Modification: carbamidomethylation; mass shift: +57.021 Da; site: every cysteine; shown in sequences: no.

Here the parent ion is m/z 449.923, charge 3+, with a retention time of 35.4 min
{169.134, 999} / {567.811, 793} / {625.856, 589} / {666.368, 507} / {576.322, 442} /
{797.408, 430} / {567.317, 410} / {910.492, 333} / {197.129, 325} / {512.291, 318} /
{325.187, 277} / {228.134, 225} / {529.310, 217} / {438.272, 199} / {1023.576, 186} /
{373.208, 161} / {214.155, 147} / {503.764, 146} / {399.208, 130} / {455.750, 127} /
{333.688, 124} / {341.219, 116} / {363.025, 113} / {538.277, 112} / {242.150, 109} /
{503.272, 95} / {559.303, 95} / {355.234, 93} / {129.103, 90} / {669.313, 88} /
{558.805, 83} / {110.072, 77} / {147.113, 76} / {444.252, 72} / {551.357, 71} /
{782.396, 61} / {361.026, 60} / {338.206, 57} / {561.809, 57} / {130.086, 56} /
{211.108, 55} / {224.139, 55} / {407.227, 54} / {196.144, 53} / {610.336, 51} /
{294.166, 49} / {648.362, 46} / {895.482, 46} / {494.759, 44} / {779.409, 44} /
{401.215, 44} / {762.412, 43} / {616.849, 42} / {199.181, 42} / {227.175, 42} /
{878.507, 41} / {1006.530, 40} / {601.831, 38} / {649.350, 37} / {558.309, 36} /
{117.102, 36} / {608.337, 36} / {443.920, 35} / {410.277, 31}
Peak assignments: y1 +K = 147.113; y3 +PE = 373.208; y4 +R = 529.310; y5 +H = 666.368; y5++ = 333.688; y6 +M = 797.408; y6++ = 399.208; y7 +L = 910.492; y7++ = 455.750; y8 +L = 1023.576; y8++ = 512.291; y9++ +Q = 576.322; y10++ +V = 625.856; b2 +PV = 197.129; b3 +Q = 325.187; b4 +L = 438.272; b5 +L = 551.357; y1-H2O = 129.103; y1-NH3 = 130.086; y5-H2O = 648.362; y9-H2O++ = 567.317; y9-NH3++ = 567.811; y10-H2O++ = 616.849; a2 = 169.134; a4 = 410.277; parent-H2O+++ = 443.920; parent-NH3+++ = 444.252; int LL-CO = 199.181; int QL-CO = 214.155; int LL = 227.175; int VQ = 228.134; int QL = 242.150; int HR = 294.166; int VQL = 341.219; int QLL = 355.234; immonium H = 110.072
Matches:
  PVQLLMHRPEK, 99%
PTMs: none; Matched intensity: 82%; Cleavages seen: 9 of 10; Protein match: Protein Largen (PRR16, Q569H4); Location: 183-193; Precursor neutral mass: 1346.747 Da; Order taken from the database: P9-E10

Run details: The sample originates from Homo sapiens. Precursors were fragmented using HCD.